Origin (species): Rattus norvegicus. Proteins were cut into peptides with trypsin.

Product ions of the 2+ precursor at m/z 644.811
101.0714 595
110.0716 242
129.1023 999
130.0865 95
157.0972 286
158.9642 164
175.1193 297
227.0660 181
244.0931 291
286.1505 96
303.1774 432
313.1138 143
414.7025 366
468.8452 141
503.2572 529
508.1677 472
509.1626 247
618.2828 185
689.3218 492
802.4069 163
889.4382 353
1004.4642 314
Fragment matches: {"129.1023": "a2", "101.0714": "Q immonium", "503.2572": "y4", "689.3218": "y6", "303.1774": "y2", "889.4382": "y8", "1004.4642": "y9", "175.1193": "y1", "244.0931": "int. QD", "157.0972": "b2", "618.2828": "y5", "802.4069": "y7", "286.1505": "y2-NH3"}
Top candidate: GVQDSIADAEQR, high, 99%
Chemical formula: C51H85N17O22
Theoretical neutral mass: 1287.6055 Da
Share of listed intensity explained: 71%
Backbone bonds with an ion: 9 of 11
Source protein: Keratin, type II cytoskeletal 2 epidermal (Krt2, Q6IG02)
Protein positions: 439-450
Order not fixed by the main ion series: G1-V2, A9-E10